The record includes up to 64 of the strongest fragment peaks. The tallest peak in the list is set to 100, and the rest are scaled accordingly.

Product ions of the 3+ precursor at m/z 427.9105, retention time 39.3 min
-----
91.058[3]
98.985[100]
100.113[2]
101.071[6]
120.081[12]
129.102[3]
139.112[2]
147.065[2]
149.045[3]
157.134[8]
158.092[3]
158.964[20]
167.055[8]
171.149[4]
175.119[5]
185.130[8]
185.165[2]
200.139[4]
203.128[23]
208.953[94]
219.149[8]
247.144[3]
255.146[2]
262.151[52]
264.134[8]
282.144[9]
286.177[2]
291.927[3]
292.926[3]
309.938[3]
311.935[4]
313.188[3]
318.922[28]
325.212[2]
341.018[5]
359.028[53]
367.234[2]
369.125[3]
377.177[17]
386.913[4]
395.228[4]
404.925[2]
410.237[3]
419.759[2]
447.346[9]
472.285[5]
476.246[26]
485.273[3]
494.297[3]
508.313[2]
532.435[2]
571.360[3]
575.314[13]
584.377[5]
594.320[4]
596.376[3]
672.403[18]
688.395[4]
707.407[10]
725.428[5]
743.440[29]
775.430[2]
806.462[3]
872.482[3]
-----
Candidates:
- LAQPPSLVVDSR - secure, 99%
Modified residues: none; Precursor mass error: +0.6 ppm; Explained intensity: 28%; Cleavages seen: 10 of 11; Protein: E3 ubiquitin-protein ligase RNF31 (RNF31, Q96EP0)
Fragment assignments:
262.15	y(2)
476.25	y(4)
377.18	y(3)
575.31	y(5)
707.41	b(7)
282.14	PPS internal
157.13	a(2)
264.13	PPS-H2O internal
185.13	b(2)
101.07	Q immonium
175.12	y(1)
395.23	PPSL internal
688.40	y(6)
594.32	b(6)
494.30	PPSLV internal
158.09	y(1)-NH3
872.48	y(8)
485.27	y(9)²⁺
410.24	b(4)
313.19	b(3)
775.43	y(7)

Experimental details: The sample comes from Homo sapiens. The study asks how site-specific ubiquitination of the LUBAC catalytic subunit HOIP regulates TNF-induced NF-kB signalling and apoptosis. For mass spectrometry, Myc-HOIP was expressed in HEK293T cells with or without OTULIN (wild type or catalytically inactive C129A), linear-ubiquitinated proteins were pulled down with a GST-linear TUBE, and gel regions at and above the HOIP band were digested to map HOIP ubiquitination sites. Sample details: strain: HEK293T; material: cells; extract: GST-linear TUBE pulldown, in-gel tryptic digest. Digestion: trypsin. Instrument used: Q Exactive. Fragmentation used: HCD.